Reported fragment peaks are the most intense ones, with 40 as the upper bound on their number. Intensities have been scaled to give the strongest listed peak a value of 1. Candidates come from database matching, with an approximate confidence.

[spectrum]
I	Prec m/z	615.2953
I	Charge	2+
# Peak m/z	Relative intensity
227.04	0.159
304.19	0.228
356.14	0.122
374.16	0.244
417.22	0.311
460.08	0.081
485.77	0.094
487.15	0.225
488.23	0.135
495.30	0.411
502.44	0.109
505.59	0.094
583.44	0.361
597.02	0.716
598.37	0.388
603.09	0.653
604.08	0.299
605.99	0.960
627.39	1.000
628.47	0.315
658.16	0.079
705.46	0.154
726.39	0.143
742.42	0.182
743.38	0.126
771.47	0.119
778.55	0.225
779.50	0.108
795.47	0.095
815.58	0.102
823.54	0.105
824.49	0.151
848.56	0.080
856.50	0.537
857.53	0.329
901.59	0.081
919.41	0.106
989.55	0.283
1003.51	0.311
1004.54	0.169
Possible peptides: {"(+26)-EAM(ox)NDPLLER": "85%"}
Precursor mass error: +0.2 ppm
Matched intensity: 58%
Backbone bonds with an ion: 6 of 9
From protein: ATP-dependent RNA helicase DHX15 (DHX15, O43143)
Taxon: Homo sapiens
Observed mass: 1228.576 Da
Residues whose order the peaks leave open: E1-A2, P6-L7, E9-R10
Ion assignments: 627.39 (y5), 605.99 (precursor-H2O++), 603.09 (b5), 856.50 (y7), 857.53 (y7 isotope), 628.47 (y5 isotope), 417.22 (y3), 1003.51 (y8), 604.08 (b5 isotope), 374.16 (b3), 304.19 (y2), 742.42 (y6), 1004.54 (y8 isotope), 227.04 (b2), 488.23 (b4), 356.14 (b3-H2O), 502.44 (y8++)

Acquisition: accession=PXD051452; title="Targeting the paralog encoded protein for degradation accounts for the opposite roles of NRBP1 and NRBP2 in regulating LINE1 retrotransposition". Organism of origin: Homo sapiens. Digestion: trypsin. Fragment m/z values are accurate only to about 0.5.